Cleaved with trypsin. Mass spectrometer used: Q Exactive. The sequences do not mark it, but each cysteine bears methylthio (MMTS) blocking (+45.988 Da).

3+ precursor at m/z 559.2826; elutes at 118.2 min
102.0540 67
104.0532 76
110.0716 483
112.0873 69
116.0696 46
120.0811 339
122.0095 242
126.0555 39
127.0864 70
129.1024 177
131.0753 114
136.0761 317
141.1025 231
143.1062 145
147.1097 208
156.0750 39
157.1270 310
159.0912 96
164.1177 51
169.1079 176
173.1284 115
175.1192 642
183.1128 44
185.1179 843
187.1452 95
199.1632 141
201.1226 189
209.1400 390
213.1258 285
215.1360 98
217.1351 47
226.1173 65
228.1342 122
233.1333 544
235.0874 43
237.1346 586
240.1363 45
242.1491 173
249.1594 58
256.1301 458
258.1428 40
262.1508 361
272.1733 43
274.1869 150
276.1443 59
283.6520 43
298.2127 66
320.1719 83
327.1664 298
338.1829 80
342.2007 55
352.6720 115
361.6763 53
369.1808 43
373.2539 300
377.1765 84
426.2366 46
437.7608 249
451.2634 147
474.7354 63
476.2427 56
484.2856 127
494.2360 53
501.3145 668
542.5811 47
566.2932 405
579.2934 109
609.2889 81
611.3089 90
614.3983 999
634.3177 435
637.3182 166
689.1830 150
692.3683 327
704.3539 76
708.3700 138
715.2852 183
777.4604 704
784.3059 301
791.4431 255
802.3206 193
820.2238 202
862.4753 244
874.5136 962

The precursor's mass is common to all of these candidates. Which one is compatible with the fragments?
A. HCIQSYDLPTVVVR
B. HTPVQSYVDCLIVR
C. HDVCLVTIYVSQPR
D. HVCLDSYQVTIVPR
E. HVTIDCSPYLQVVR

(E)
Ion matches (b and y): 3 for A, 2 for B, 3 for C, 3 for D and 15 for E.

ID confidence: almost certain, 99%
What each peak is: 110.0716: imm(H); 112.0873: imm(R-NH3); 136.0761: imm(Y); 173.1284: internal VT-CO; 175.1192: y1; 183.1128: internal VT-H2O; 201.1226: internal VT; 209.1400: a2; 228.1342: internal QV; 237.1346: b2; 242.1491: internal LQ; 274.1869: y2; 283.6520: b5++; 320.1719: b3-H2O; 338.1829: b3; 373.2539: y3; 437.7608: y7++; 451.2634: b4; 484.2856: y4-NH3; 501.3145: y4; 566.2932: b5; 614.3983: y5; 715.2852: b6; 777.4604: y6; 784.3059: b7-H2O; 802.3206: b7; 874.5136: y7